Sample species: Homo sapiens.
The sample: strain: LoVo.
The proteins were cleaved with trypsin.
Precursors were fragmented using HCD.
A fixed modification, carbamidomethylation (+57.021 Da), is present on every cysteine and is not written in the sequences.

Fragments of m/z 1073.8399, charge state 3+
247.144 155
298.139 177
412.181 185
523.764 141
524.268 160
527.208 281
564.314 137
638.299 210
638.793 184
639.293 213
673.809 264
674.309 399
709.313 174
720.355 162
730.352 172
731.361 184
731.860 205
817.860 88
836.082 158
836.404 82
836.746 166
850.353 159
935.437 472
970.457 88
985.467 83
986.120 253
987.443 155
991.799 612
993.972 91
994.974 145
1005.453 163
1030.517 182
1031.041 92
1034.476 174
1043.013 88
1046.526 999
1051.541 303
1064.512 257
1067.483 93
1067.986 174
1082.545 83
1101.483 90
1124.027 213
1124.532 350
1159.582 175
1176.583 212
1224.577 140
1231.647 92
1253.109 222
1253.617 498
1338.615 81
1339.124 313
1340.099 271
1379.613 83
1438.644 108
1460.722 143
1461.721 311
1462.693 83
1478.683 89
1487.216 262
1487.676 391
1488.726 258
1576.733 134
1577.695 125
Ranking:
- FVPAENDSILM[Oxidation]NPAQDGEVQLSQNDDKTK - 0.90
Modified residues: oxidation on M11; Molecular formula: C135H215N37O52S; Precursor error: -1.8 ppm; Matched intensity: 38%; Protein: TP53-binding protein 1 (TP53BP1, Q12888); Taxon: Homo sapiens
Identified fragments:
* 720.36 = y6
* 935.44 = y8
* 1176.58 = y10
* 1461.72 = y13
* 731.36 = y13 2+
* 1576.73 = y14
* 993.97 = y18 2+
* 1067.48 = y19 2+
* 1124.03 = y20 2+
* 1338.62 = y24 2+
* 1438.64 = y26 2+
* 1487.22 = y27 2+
* 991.80 = y27 3+
* 247.14 = b2
* 1030.52 = y9-H2O
* 1159.58 = y10-NH3
* 985.47 = y18-NH3 2+
* 1478.68 = y27-NH3 2+
* 298.14 = int. PAE
* 412.18 = int. PAEN
* 527.21 = int. PAEND
* 731.86 = y13 2+ 13C
* 1067.99 = y19 2+ 13C
* 1124.53 = y20 2+ 13C